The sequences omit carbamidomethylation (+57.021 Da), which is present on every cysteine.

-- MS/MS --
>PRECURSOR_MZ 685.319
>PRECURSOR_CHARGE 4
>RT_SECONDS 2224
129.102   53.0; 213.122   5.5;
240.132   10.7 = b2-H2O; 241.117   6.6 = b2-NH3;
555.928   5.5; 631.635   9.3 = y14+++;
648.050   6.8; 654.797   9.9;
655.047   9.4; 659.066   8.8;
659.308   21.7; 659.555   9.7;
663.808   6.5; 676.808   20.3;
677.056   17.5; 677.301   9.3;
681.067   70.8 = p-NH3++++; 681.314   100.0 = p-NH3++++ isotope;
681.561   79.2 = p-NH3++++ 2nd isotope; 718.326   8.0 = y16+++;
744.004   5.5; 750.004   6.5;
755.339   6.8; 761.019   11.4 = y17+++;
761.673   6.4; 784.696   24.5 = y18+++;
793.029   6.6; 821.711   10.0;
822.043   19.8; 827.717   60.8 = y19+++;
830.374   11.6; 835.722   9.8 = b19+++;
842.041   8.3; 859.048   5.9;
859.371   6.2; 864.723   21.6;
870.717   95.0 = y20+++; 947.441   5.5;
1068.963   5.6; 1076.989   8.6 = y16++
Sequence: KEEAQMEVEQYRREREHEFQS (90%)
Chemical formula: C114H176N36O41S; Monoisotopic mass: 2737.2514 Da; Matched intensity: 61%; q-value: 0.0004; Protein: V-type proton ATPase subunit G 2 (ATP6V1G2, O95670); Taxon: Homo sapiens; Observed mass: 2737.247 Da

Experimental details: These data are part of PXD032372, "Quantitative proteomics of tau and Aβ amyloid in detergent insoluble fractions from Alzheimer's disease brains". Taxon: Homo sapiens. The sample: material: frontal cortex; clinical group: Alzheimer's disease. Proteins were proteolysed with Lys-N. The mass spectrometer used was Orbitrap Eclipse, with HCD as the fragmentation method.